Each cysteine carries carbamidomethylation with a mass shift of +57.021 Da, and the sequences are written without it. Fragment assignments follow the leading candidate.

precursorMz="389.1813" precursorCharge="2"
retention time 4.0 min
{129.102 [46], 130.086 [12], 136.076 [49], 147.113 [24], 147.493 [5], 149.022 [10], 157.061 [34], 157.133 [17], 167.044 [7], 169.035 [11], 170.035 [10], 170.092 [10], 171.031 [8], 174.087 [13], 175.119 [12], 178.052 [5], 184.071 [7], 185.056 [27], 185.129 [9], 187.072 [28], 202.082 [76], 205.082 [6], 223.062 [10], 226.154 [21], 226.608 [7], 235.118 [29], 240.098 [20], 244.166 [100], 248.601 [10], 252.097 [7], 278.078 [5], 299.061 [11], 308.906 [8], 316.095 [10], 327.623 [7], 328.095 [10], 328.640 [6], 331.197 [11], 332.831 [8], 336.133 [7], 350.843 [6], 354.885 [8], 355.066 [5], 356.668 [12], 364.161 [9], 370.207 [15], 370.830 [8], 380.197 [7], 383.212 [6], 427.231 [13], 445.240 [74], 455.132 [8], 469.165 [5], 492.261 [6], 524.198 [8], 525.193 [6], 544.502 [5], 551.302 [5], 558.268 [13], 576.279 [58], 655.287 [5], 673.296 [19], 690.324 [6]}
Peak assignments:
- y1-H2O, 129.102
- y1-NH3, 130.086
- y1, 147.113
- a2, 174.087
- b2-H2O, 184.071
- b2-NH3, 185.056
- b2, 202.082
- y2-H2O, 226.154
- y2, 244.166
- b3-NH3, 316.095
- y3, 331.197
- y4-H2O, 370.207
- y5-H2O, 427.231
- y5, 445.240
- y6-H2O, 558.268
- y6, 576.279
- y7-NH3, 673.296
- y7, 690.324
Best candidate: SNMGGSPK - 99%
Modified residues: none
Error: -0.8 ppm
Bond coverage: 6 of 7
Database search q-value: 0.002

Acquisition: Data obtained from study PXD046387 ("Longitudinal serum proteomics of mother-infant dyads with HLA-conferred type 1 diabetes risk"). The sample was taken from Homo sapiens. Proteins were subjected to digestion with trypsin. Instrument: Q Exactive HF, HCD.